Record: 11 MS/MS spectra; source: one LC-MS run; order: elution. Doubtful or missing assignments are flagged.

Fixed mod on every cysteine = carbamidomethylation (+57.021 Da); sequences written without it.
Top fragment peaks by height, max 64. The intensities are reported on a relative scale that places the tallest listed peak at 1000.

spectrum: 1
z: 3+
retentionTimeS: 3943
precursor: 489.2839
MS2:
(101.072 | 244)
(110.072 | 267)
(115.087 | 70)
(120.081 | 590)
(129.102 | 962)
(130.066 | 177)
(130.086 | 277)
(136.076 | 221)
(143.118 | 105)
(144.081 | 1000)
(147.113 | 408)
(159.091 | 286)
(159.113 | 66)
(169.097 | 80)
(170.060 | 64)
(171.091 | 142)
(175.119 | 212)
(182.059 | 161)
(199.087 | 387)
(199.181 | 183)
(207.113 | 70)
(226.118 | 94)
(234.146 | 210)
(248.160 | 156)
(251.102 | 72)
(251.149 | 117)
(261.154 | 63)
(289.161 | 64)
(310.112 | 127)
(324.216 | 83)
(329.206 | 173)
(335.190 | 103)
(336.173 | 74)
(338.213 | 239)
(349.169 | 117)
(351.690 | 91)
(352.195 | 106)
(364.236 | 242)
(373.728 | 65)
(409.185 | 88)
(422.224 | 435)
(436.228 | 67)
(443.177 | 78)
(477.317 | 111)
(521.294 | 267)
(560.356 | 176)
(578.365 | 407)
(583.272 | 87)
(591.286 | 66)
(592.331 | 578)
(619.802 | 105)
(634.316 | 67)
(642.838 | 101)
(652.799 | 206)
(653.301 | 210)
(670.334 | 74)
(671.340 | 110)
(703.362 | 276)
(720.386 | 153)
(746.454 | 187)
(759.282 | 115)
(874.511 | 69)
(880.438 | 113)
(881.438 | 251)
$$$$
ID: ILHLTPAQAVSSTK (confident, 99%)
Modified residues: none | Elemental formula: C65H112N18O20 | Theoretical neutral mass: 1464.8300 Da | Measured neutral mass: 1464.830 Da
Fragment ions:
- 101.072: imm(Q)
- 110.072: imm(H)
- 129.102: y1-H2O
- 130.086: y1-NH3
- 147.113: y1
- 199.181: a2
- 248.160: y2
- 261.154: y5++
- 329.206: b6-H2O++
- 335.190: y3
- 338.213: b6++
- 351.690: y7-H2O++
- 352.195: internal-HLT
- 364.236: b3
- 373.728: b7++
- 422.224: y4
- 436.228: y9-NH3++
- 477.317: b4
- 521.294: y5
- 560.356: b5-H2O
- 578.365: b5
- 592.331: y6
- 703.362: y7-NH3
- 720.386: y7
- 746.454: b7
- 874.511: b8
Probably co-isolated: GDHVWDGNSFDSK (3+), giving y2 234.146, b3 310.112, y3 349.169, b4 409.185, y5 583.272

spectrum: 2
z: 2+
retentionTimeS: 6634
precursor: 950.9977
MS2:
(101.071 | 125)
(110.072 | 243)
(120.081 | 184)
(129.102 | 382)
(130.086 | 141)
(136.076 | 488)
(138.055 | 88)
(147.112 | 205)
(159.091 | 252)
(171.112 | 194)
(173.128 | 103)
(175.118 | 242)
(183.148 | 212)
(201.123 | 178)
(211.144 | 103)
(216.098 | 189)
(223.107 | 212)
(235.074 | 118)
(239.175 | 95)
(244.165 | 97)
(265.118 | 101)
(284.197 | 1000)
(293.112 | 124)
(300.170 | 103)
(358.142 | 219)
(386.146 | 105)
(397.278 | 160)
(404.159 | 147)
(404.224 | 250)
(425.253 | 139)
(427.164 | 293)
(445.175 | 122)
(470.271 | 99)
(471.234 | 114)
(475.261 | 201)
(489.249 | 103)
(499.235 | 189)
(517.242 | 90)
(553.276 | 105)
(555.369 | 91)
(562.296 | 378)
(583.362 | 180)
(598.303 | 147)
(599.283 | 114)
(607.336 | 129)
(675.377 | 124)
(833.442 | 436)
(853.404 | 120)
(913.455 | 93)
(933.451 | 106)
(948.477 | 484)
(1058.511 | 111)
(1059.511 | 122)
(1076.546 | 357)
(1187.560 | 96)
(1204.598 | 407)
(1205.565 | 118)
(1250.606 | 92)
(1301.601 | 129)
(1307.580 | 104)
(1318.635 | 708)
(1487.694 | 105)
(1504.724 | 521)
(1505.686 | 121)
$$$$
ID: GLLLWNQQDGTLSATQR (confident, 99%)
Modified residues: none | Elemental formula: C82H133N25O27 | Theoretical neutral mass: 1899.9803 Da | Measured neutral mass: 1899.981 Da
Fragment ions:
- 101.071: imm(Q)
- 159.091: imm(W)
- 171.112: b2
- 173.128: internal-LS-CO
- 175.118: y1
- 201.123: internal-LS
- 284.197: b3
- 300.170: internal-LW
- 397.278: b4
- 404.224: y3
- 475.261: y4
- 555.369: a5
- 562.296: y5
- 583.362: b5
- 675.377: y6
- 833.442: y8
- 948.477: y9
- 1058.511: y10-H2O
- 1059.511: y10-NH3
- 1076.546: y10
- 1187.560: y11-NH3
- 1204.598: y11
- 1301.601: y12-NH3
- 1318.635: y12
- 1487.694: y13-NH3
- 1504.724: y13

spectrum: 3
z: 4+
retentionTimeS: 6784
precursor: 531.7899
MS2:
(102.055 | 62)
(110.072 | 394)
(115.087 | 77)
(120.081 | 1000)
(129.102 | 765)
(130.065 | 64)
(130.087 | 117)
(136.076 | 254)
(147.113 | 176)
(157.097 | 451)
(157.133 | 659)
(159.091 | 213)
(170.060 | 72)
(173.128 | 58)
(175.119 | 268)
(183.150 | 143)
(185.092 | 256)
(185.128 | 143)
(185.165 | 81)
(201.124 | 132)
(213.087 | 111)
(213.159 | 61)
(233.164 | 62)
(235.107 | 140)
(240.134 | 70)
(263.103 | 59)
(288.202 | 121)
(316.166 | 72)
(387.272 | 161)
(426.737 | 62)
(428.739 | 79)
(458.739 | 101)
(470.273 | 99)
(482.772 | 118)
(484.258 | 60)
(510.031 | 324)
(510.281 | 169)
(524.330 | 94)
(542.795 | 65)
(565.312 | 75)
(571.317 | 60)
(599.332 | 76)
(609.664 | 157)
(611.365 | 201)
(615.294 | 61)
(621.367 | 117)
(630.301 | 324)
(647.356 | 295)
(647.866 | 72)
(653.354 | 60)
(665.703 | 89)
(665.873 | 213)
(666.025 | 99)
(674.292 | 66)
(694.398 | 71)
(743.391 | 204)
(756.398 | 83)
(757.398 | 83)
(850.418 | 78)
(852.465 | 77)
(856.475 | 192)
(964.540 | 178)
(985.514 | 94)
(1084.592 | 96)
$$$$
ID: SPLDEKEKLVELLCHSVK (confident, 99%)
Modified residues: only the fixed ones | Elemental formula: C93H158N24O30S | Theoretical neutral mass: 2123.1296 Da | Measured neutral mass: 2123.130 Da
Fragment ions:
- 102.055: imm(E)
- 110.072: imm(H)
- 129.102: y1-H2O
- 130.087: y1-NH3
- 147.113: y1
- 157.097: a2
- 185.092: b2
- 428.739: y7++
- 470.273: y4
- 484.258: y8-H2O++
- 510.031: y17++++
- 510.281: y17++++ isotope
- 542.795: y9++
- 571.317: y14+++
- 599.332: y10++
- 609.664: y15+++
- 630.301: y5
- 647.356: y16+++
- 743.391: y6
- 856.475: y7
- 985.514: y8
- 1084.592: y9

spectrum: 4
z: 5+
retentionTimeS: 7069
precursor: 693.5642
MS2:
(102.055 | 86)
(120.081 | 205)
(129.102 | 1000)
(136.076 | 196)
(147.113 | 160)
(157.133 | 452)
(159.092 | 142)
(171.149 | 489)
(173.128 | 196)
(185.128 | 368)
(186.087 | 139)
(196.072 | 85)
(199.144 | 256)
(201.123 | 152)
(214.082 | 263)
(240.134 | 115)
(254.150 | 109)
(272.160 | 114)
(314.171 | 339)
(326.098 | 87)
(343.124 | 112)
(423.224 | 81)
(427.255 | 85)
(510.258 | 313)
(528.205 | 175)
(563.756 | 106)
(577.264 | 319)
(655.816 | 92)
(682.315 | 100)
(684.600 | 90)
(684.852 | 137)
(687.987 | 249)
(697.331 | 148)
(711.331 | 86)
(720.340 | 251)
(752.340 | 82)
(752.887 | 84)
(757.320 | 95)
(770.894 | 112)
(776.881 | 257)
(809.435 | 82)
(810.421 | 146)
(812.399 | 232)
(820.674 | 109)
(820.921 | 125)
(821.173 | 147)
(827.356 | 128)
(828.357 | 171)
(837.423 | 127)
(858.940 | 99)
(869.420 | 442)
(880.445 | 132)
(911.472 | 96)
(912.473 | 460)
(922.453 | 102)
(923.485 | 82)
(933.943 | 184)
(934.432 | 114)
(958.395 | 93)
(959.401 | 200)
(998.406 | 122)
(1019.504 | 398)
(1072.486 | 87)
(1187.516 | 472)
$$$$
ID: LASLSEKPPAIDWAYYRANVAKPGLVDDFEK (fairly confident, 90%)
Modified residues: none | Elemental formula: C160H243N39O47 | Theoretical neutral mass: 3462.7824 Da | Measured neutral mass: 3462.785 Da
Fragment ions:
- 102.055: imm(E)
- 120.081: imm(F)
- 129.102: y1-H2O
- 136.076: imm(Y)
- 147.113: y1
- 157.133: a2
- 159.092: imm(W)
- 185.128: b2
- 254.150: b3-H2O
- 272.160: b3
- 423.224: y3
- 510.258: y9++
- 752.340: y6
- 809.435: b8-NH3
- 911.472: y16++
- 912.473: y24+++
- 922.453: y8
- 1019.504: y9

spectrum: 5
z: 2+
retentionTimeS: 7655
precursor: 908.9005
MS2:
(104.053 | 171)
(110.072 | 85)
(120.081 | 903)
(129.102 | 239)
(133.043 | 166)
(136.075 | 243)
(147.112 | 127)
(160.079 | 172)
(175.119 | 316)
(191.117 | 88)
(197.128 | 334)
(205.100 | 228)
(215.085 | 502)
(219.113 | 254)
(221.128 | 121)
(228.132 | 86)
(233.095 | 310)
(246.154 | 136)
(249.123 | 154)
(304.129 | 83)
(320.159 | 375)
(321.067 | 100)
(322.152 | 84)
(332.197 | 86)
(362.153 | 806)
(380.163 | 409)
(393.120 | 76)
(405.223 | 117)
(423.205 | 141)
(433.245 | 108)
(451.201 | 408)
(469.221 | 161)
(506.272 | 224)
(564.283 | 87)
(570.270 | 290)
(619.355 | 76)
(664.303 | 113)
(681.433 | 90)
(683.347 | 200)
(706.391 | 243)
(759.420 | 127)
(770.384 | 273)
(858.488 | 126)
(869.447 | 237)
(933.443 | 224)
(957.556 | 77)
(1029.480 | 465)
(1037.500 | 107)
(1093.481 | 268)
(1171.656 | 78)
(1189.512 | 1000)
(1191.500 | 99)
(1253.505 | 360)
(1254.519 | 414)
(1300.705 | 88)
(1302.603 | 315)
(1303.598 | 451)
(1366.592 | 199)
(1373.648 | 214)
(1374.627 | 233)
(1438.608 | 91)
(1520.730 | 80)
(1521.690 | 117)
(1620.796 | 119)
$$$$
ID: MTFALCCYSLTFM[Oxidation]R (confident, 99%)
Modified residues: oxidation on M13 | Elemental formula: C79H121N19O22S4 | Theoretical neutral mass: 1815.7816 Da | Measured neutral mass: 1815.786 Da
Fragment ions:
- 104.053: imm(M)
- 120.081: imm(F)
- 133.043: imm(C(cam))
- 136.075: imm(Y)
- 175.119: y1
- 191.117: internal-FA-CO
- 205.100: a2
- 215.085: b2-H2O
- 219.113: internal-FA
- 221.128: internal-TF-CO
- 233.095: b2
- 249.123: internal-TF
- 320.159: internal-TFA
- 321.067: internal-CC
- 322.152: y2
- 332.197: internal-FAL
- 362.153: b3-H2O
- 380.163: b3
- 405.223: y3-CH4SO
- 423.205: a4
- 433.245: internal-TFAL
- 451.201: b4
- 469.221: y3
- 506.272: y4-CH4SO
- 564.283: b5
- 570.270: y4
- 619.355: y5-CH4SO
- 683.347: y5
- 706.391: y6-CH4SO
- 770.384: y6
- 869.447: y7-CH4SO
- 933.443: y7
- 1029.480: y8-CH4SO
- 1093.481: y8
- 1189.512: y9-CH4SO
- 1253.505: y9
- 1254.519: y9 isotope
- 1366.592: y10

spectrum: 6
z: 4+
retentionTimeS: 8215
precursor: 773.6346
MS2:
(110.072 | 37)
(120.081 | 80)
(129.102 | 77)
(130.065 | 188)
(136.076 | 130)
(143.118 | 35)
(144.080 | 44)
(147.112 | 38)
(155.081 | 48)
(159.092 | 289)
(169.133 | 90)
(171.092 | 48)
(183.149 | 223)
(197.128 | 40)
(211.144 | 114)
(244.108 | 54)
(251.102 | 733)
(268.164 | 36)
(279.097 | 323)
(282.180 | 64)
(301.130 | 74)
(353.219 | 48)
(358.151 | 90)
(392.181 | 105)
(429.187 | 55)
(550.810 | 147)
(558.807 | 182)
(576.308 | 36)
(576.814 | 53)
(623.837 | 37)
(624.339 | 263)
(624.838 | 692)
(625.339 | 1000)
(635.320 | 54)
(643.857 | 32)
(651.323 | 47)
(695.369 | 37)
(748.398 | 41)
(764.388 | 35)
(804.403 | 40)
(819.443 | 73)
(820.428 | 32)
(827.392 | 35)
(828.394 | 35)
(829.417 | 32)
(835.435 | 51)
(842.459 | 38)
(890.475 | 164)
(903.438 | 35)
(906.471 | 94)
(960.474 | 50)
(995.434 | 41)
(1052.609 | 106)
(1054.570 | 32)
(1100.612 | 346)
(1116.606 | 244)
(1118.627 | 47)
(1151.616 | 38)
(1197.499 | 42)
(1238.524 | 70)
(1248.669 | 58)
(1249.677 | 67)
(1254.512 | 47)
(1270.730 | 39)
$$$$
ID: DYLM[Oxidation]STHFWGPVANWGLPIAAINDMKK (leaning, 70%); or DYLMSTHFWGPVANWGLPIAAINDM[Oxidation]KK (doubtful, 20%)
The peaks do not settle the modification site.
Measured neutral mass: 3090.509 Da
Fragment ions (best match):
- 110.072: imm(H)
- 120.081: imm(F)
- 129.102: y1-H2O
- 136.076: imm(Y)
- 147.112: y1
- 159.092: imm(W)
- 251.102: a2
- 268.164: internal-PVA
- 279.097: b2
- 282.180: internal-PIA
- 353.219: internal-PIAA
- 358.151: internal-NWG
- 392.181: b3
- 429.187: internal-ANWG
- 550.810: y10++
- 635.320: y5
- 748.398: y6
- 819.443: y7
- 890.475: y8
- 1100.612: y10
- 1197.499: b9
- 1254.512: b10
- 1270.730: y12

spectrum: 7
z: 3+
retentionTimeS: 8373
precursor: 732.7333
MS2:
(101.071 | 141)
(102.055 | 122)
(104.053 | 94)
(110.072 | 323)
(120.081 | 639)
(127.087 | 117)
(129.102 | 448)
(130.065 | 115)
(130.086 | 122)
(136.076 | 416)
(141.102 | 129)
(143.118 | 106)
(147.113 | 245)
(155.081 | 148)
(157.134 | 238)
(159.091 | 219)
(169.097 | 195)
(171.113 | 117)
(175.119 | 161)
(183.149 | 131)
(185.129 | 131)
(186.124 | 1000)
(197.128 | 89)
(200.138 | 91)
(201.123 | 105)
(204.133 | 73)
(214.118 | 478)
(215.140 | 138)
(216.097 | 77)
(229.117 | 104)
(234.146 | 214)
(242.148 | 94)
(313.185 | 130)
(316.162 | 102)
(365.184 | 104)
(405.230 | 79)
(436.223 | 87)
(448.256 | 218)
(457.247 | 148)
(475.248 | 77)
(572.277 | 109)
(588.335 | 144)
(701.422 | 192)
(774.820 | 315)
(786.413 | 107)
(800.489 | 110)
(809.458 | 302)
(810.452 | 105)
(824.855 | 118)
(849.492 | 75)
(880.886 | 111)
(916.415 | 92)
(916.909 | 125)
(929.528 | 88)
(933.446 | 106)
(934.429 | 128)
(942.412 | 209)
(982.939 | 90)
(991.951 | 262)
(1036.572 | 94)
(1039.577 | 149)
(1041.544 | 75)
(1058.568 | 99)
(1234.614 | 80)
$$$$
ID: AAVSAGIIGWAYGGIPAFIYAK (tentative, 60%)
Measured neutral mass: 2195.178 Da
Fragment ions:
- 120.081: imm(F)
- 129.102: y1-H2O
- 130.086: y1-NH3
- 136.076: imm(Y)
- 147.113: y1
- 159.091: imm(W)
- 200.138: y2-H2O
- 201.123: y2-NH3
- 216.097: internal-SAG
- 242.148: b3
- 405.230: y7++
- 457.247: b6
- 809.458: y7
- 1036.572: y10

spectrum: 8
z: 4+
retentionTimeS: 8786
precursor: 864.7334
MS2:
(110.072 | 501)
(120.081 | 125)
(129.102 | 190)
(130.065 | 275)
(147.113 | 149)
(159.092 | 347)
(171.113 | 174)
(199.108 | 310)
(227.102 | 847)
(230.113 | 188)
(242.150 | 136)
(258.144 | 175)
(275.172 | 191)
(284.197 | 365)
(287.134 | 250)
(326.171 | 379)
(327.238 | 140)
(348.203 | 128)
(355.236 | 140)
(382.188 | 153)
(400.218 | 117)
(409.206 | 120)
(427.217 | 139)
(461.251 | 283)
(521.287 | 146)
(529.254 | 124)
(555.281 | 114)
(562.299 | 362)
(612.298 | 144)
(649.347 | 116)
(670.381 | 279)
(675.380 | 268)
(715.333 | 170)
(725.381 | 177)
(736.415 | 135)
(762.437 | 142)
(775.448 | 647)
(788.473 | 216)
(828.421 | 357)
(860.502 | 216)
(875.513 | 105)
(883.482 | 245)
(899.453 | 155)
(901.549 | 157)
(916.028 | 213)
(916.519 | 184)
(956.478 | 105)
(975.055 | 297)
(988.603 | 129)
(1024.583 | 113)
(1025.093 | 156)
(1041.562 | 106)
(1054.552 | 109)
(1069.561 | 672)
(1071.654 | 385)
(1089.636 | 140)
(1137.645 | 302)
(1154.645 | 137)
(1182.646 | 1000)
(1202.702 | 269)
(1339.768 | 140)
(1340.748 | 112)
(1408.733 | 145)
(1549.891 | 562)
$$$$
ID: LGLAPFHFWLPEVTQGIPLHMGLILLTWQK (confident, 99%)
Modified residues: none | Elemental formula: C169H255N39O37S | Theoretical neutral mass: 3454.8992 Da | Measured neutral mass: 3454.904 Da
Fragment ions:
- 110.072: imm(H)
- 120.081: imm(F)
- 129.102: y1-H2O
- 147.113: y1
- 159.092: imm(W)
- 171.113: b2
- 199.108: internal-PE-CO
- 227.102: internal-PE
- 230.113: internal-TQ
- 242.150: internal-GLA
- 258.144: y2-NH3
- 275.172: y2
- 284.197: b3
- 287.134: internal-TQG
- 326.171: internal-PEV
- 327.238: a4
- 348.203: internal-PLH
- 355.236: b4
- 382.188: internal-PFH
- 400.218: internal-TQGI
- 427.217: internal-PEVT
- 461.251: y3
- 529.254: internal-PFHF
- 562.299: y4
- 612.298: internal-PEVTQG
- 649.347: internal-PLHMGL
- 670.381: y11++
- 675.380: y5
- 715.333: internal-PFHFW
- 736.415: b7
- 775.448: y13++
- 788.473: y6
- 828.421: internal-PFHFWL
- 860.502: y15++
- 883.482: b8
- 901.549: y7
- 975.055: y17++
- 1024.583: y18++
- 1025.093: y18++ isotope
- 1041.562: a9
- 1069.561: b9
- 1071.654: y9
- 1137.645: y20++
- 1154.645: a10
- 1182.646: b10
- 1202.702: y10
- 1408.733: b12
- 1549.891: y13

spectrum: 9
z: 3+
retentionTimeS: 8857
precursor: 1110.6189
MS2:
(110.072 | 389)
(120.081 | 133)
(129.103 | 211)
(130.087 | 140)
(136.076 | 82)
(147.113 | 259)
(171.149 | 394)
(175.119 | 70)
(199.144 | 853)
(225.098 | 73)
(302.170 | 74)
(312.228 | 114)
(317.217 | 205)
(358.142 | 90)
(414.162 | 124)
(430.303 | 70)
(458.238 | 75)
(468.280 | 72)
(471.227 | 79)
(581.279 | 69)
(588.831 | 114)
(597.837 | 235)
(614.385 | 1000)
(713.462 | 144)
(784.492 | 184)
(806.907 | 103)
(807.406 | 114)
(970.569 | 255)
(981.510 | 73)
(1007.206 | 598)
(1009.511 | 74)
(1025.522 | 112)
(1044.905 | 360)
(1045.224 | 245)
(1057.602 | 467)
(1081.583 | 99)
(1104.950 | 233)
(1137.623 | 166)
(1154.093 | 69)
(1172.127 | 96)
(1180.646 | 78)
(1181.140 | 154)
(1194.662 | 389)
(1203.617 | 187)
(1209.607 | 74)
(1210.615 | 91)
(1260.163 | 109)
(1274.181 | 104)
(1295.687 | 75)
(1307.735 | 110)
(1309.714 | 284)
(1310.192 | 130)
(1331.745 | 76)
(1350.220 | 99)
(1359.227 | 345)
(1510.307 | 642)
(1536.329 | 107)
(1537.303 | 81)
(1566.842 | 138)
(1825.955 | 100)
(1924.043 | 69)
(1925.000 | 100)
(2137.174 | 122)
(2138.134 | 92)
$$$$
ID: VVLPMELPIRMLISSEDVLHSWAVPSLGLK (fairly confident, 90%)
Modified residues: none | Elemental formula: C153H253N37O41S2 | Theoretical neutral mass: 3328.8291 Da | Measured neutral mass: 3328.835 Da
Fragment ions:
- 110.072: imm(H)
- 129.103: y1-H2O
- 130.087: y1-NH3
- 147.113: y1
- 171.149: a2
- 199.144: b2
- 225.098: internal-HS
- 312.228: b3
- 317.217: y3
- 358.142: internal-PME
- 430.303: y4
- 468.280: internal-PSLGL
- 471.227: internal-LPME
- 588.831: y11-H2O++
- 597.837: y11++
- 614.385: y6
- 713.462: y7
- 784.492: y8
- 970.569: y9
- 1057.602: y10
- 1104.950: precursor-NH3+++
- 1172.127: b21-NH3++
- 1180.646: b21++
- 1181.140: b21++ isotope
- 1194.662: y11
- 1307.735: y12
- 1350.220: b24-NH3++
- 1924.043: b17

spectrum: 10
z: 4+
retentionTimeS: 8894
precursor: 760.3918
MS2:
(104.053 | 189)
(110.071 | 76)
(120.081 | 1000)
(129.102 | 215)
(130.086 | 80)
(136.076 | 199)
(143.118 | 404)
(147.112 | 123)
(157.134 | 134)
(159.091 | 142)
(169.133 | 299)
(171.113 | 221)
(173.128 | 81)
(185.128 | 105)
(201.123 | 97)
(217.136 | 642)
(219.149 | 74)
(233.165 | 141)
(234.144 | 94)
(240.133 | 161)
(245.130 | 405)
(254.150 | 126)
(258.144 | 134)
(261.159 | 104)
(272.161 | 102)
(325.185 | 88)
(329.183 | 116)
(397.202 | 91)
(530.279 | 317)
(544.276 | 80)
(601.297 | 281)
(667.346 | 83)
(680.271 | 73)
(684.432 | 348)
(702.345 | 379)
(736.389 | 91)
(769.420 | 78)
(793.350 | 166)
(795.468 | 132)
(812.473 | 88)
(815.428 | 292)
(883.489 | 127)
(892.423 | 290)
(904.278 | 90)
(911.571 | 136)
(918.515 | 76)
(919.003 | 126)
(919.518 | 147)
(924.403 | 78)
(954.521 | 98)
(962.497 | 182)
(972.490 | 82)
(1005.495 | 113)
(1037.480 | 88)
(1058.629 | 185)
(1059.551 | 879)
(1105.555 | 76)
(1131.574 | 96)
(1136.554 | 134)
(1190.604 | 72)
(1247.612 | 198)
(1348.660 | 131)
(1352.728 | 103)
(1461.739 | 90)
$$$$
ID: IMPFTSSCLVIGSLALTGMPFLTGFYSK (confident, 99%)
Modified residues: only the fixed ones | Elemental formula: C141H220N30O38S3 | Theoretical neutral mass: 3037.5367 Da | Measured neutral mass: 3037.538 Da
Fragment ions:
- 104.053: imm(M)
- 120.081: imm(F)
- 129.102: y1-H2O
- 130.086: y1-NH3
- 136.076: imm(Y)
- 143.118: internal-IG-CO
- 147.112: y1
- 157.134: internal-LA-CO
- 171.113: internal-IG
- 173.128: internal-SL-CO
- 185.128: internal-LA
- 201.123: internal-SL
- 217.136: a2
- 233.165: internal-FL-CO
- 234.144: y2
- 240.133: internal-IGS-H2O
- 245.130: b2
- 254.150: internal-SLA-H2O
- 258.144: internal-IGS
- 261.159: internal-FL
- 272.161: internal-SLA
- 329.183: internal-GSLA
- 397.202: y3
- 530.279: y9++
- 544.276: y4
- 601.297: y5
- 680.271: internal-PFTSSC
- 702.345: y6
- 815.428: y7
- 924.403: b8
- 962.497: y8
- 1037.480: b9
- 1059.551: y9
- 1136.554: b10
- 1190.604: y10
- 1247.612: y11
- 1348.660: y12
- 1461.739: y13

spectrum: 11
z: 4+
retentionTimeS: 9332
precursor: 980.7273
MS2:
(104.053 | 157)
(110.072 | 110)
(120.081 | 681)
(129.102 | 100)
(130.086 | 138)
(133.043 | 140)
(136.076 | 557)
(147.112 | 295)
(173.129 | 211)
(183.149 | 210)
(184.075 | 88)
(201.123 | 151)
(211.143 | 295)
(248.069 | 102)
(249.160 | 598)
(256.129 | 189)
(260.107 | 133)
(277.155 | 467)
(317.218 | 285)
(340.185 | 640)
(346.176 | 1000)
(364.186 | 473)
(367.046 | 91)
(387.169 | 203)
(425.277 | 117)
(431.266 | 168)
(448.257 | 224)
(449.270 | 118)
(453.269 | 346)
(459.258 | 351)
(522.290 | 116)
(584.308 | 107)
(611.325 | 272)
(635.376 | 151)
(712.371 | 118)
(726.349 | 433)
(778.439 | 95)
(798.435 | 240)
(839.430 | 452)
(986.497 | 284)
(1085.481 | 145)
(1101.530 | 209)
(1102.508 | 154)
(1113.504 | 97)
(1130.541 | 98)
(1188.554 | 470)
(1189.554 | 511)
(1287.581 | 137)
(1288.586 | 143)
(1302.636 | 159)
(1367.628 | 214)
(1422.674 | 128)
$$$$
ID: IYSIPLEIMQGTGDELFDHIVSCISDFLDYMGIK (fairly confident, 90%)
Modified residues: only the fixed ones | Elemental formula: C177H271N39O55S3 | Theoretical neutral mass: 3918.8770 Da | Measured neutral mass: 3918.880 Da
Fragment ions:
- 104.053: imm(M)
- 110.072: imm(H)
- 120.081: imm(F)
- 129.102: y1-H2O
- 130.086: y1-NH3
- 133.043: imm(C(cam))
- 136.076: imm(Y)
- 147.112: y1
- 173.129: internal-SI-CO
- 183.149: internal-IP-CO
- 201.123: internal-SI
- 211.143: internal-IP
- 248.069: internal-SC
- 249.160: a2
- 260.107: internal-MQ
- 277.155: b2
- 317.218: y3
- 340.185: internal-PLE
- 346.176: b3-H2O
- 364.186: b3
- 448.257: y4
- 453.269: internal-IPLE
- 459.258: b4-H2O
- 584.308: internal-PLEIM
- 611.325: y5
- 712.371: internal-PLEIMQ
- 726.349: y6
- 798.435: b7-H2O
- 839.430: y7
- 986.497: y8
- 1101.530: y9
- 1188.554: y10
- 1189.554: y10 isotope
- 1287.581: y22++

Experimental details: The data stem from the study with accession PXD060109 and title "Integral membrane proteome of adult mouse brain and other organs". Source species: Mus musculus. Conditions of this sample: genotype: wild type; material: heart; extract: integral membrane fraction (carbonate-extracted); time: adult. The protease here was trypsin.